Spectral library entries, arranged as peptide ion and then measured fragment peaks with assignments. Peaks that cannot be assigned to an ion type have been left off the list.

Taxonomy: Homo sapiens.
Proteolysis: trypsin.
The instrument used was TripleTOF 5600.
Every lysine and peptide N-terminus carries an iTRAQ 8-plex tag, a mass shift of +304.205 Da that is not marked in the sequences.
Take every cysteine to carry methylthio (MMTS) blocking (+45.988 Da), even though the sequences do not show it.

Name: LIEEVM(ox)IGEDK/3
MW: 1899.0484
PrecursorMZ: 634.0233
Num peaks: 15
102.056 12 imm E
305.213 24 whole tag
390.299 14 a1
418.295 93 b1
451.316 70 y1
531.379 43 b2
548.331 7 y2-H2O
549.320 7 y2-NH3
566.348 21 y2
660.431 36 b3
752.415 85 y4
789.464 100 b4
865.507 17 y5
888.524 33 b5
1035.562 35 b6
Match probability: 99%

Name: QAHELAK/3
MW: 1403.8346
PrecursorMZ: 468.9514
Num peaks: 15
110.071 89 imm H
305.208 17 whole tag
405.279 9 a1
433.270 36 b1
442.274 10 y5-H2O++
451.310 57 y1
476.313 12 a2
487.291 10 b2-NH3
504.304 33 b2
522.356 12 y2
613.370 11 a3
635.435 11 y3
641.368 12 b3
770.403 13 b4
1404.836 100 prec
Match probability: 99%

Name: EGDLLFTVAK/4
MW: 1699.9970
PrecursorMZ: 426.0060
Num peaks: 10
102.055 32 imm E
305.212 80 whole tag
434.257 80 b1
451.314 100 y1
491.278 84 b2
522.350 64 y2
606.301 57 b3
621.428 16 y3
832.473 27 b5
1062.580 5 b7-H2O
Match probability: 99%

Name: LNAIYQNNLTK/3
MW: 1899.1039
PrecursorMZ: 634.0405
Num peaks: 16
136.076 71 imm Y
229.093 6 internal NN
243.108 7 internal QN
418.292 37 b1
451.317 48 y1
504.342 6 a2
532.341 43 b2
552.362 74 y2
575.393 8 a3
603.377 100 b3
665.444 10 y3
688.467 11 a4
716.462 78 b4
876.497 6 y5-NH3
879.517 14 b5
893.536 5 y5
Match probability: 99%

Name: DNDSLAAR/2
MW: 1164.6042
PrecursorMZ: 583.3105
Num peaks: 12
158.090 27 y1-NH3
175.120 55 y1
229.132 12 y2-NH3
420.240 39 b1
517.316 100 y5
574.802 14 prec-NH3++
632.347 7 y6
649.318 29 b3
718.325 12 b4-H2O
831.409 7 b5-H2O
849.435 7 b5
920.453 19 b6
Match probability: 99%